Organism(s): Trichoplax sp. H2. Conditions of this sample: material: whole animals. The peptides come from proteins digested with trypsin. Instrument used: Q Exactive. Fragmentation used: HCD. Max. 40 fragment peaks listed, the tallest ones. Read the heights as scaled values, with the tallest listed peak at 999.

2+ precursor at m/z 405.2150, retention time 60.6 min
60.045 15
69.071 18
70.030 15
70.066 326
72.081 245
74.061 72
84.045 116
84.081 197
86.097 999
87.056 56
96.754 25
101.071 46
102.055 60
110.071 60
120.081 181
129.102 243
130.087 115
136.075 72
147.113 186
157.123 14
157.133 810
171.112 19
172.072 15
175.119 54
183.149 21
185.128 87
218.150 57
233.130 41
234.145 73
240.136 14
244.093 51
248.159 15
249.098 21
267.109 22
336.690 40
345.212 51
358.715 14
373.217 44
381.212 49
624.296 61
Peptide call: M[Oxidation]LAPYAK
Confidence in the match: possible, 60%
Alternative assignments: AIENFSK picked at isotope +1 (unlikely, 10%)
The evidence is split between these peptides.
Identified fragments for the leading candidate:
ion	m/z
immonium P	70.066
immonium K-NH3	84.081
immonium L/I	86.097
y1-H2O	129.102
y1-NH3	130.087
immonium Y	136.075
y1	147.113
y2	218.150
a2	233.130
precursor-CH4SO^2	373.217
y3	381.212